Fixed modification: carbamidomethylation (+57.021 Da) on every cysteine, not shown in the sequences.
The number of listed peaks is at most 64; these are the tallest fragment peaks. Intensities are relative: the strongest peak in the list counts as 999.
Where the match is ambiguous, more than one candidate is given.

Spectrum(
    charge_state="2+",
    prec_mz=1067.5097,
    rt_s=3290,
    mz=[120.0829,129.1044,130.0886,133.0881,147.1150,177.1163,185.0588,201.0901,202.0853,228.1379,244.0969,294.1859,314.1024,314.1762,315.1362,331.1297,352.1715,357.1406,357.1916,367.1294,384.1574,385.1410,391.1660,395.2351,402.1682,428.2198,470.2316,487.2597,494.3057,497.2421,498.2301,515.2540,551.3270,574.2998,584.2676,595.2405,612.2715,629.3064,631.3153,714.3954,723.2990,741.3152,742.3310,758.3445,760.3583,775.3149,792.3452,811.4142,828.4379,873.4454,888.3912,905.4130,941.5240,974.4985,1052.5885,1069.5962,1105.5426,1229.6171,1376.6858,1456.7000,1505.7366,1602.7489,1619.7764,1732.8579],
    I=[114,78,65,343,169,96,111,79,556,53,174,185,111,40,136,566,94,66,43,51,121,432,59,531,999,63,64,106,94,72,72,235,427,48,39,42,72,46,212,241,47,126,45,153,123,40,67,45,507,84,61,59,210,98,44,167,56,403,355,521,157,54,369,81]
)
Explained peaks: y1 147.1150, y2 294.1859, y3 395.2351, y4 494.3057, y5 551.3270, y6 714.3954, y7 828.4379, y8 941.5240, y10 1229.6171, y11 1376.6858, y12 1505.7366, y13 1619.7764, y14 1732.8579, b2 202.0853, b3 331.1297, b4 402.1682, b5 515.2540, b7 758.3445, b8 905.4130, y1-H2O 129.1044, y1-NH3 130.0886, y7-NH3 811.4142, y13-NH3 1602.7489, b2-NH3 185.0588, b3-NH3 314.1024, b4-H2O 384.1574, b4-NH3 385.1410, b5-H2O 497.2421, b5-NH3 498.2301, b6-NH3 612.2715, b7-NH3 741.3152, b8-NH3 888.3912, a5 487.2597, EA internal 201.0901, IN internal 228.1379, NE internal 244.0969, EAI internal 314.1762, NEA internal 315.1362, NEF internal 391.1660, NEAI internal 428.2198, imm. F 120.0829
Hits:
1) SNEAINEFCQINYGVTFK (0.90)
Modified residues: only the fixed ones
Chemical formula: C94H140N24O31S
Monoisotopic mass: 2132.9837 Da
Cleavages seen: 15 of 17
Order not shown by the fragments: S1-N2, C9-Q10

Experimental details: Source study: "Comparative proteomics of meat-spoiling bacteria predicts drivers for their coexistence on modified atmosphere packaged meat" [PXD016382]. Recorded for this sample: material: bacterial cells; medium: meat simulation medium; time: exponential growth phase. Digestion of the proteins employed trypsin. The mass spectrometer used was Q Exactive HF-X, with HCD as the fragmentation method.